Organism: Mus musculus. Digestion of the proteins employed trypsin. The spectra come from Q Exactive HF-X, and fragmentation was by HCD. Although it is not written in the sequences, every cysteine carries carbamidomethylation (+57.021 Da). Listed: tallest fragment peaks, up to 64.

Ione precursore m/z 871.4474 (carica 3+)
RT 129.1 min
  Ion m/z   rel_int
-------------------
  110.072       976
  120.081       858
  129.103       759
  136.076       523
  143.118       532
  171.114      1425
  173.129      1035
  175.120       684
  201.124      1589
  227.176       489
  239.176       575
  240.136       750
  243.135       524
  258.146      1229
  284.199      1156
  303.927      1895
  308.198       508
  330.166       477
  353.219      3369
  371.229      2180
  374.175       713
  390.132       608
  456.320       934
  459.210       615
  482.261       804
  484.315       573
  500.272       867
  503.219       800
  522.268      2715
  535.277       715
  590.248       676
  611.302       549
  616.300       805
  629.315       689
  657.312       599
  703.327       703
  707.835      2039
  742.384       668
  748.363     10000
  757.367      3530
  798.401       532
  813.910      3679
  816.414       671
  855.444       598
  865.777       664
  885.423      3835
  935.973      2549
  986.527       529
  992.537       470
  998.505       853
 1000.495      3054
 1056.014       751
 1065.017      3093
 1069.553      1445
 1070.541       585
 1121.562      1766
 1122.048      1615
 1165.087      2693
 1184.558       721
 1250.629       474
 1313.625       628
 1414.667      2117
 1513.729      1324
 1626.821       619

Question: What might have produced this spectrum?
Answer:
#1 LGISLEEMLLVTEDALHPEPYSR 0.99

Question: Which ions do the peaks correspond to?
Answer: 110.072 immonium H; 136.076 immonium Y; 143.118 a2; 171.114 b2; 173.129 int IS-CO; 175.120 y1; 201.124 int IS; 227.176 int LL; 240.136 int GIS-H2O; 243.135 int LE; 258.146 int GIS; 284.199 b3; 330.166 int SLE; 353.219 b4-H2O; 371.229 b4; 374.175 int EML; 390.132 int EEM; 456.320 a5; 459.210 int SLEE; 484.315 b5; 503.219 int LEEM; 522.268 y4; 535.277 y9++; 657.312 y11++; 707.835 y12++; 748.363 y6; 757.367 y13++; 813.910 y14++; 855.444 b8-H2O; 865.777 prec-NH3+++; 885.423 y7; 935.973 y16++; 986.527 b9; 998.505 y8; 1000.495 y17++; 1056.014 y18-H2O++; 1065.017 y18++; 1069.553 y9; 1121.562 y19++; 1165.087 y20++; 1184.558 y10; 1313.625 y11; 1414.667 y12; 1513.729 y13; 1626.821 y14

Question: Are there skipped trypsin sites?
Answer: The peptide contains none.

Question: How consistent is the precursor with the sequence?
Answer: The theoretical m/z is 871.4474, which gives an error of 0.0 ppm.

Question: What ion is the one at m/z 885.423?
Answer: m/z 885.423 represents y7, namely the last 7 residues (HPEPYSR), charge 1+.